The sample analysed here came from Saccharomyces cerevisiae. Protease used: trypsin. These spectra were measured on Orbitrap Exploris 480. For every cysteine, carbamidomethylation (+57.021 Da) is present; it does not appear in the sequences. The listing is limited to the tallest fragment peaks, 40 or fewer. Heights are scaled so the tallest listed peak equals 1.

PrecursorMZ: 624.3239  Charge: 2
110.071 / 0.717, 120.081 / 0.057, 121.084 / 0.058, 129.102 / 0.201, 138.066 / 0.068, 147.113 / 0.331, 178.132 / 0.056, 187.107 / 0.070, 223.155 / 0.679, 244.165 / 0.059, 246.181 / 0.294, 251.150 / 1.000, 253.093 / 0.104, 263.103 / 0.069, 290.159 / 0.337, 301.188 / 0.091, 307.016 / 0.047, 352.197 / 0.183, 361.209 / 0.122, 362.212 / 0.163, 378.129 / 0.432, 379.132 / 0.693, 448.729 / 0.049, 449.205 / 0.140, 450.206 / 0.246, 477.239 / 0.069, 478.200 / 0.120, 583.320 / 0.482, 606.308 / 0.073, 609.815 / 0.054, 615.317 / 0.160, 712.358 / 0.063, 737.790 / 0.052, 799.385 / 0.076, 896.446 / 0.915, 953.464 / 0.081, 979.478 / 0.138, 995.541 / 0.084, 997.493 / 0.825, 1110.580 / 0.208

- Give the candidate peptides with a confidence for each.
  HLTPSEPNAGPK
Estimated confidence: confident, 99%

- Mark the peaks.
  147.113 y1, 244.165 y2, 301.188 y3, 583.320 y6, 712.358 y7, 799.385 y8, 896.446 y9, 448.729 y9^2+, 997.493 y10, 1110.580 y11, 251.150 b2, 352.197 b3, 129.102 y1-18, 979.478 y10-18, 223.155 a2, 615.317 prec-18^2+, 110.071 immonium H

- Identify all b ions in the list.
  b2 and b3.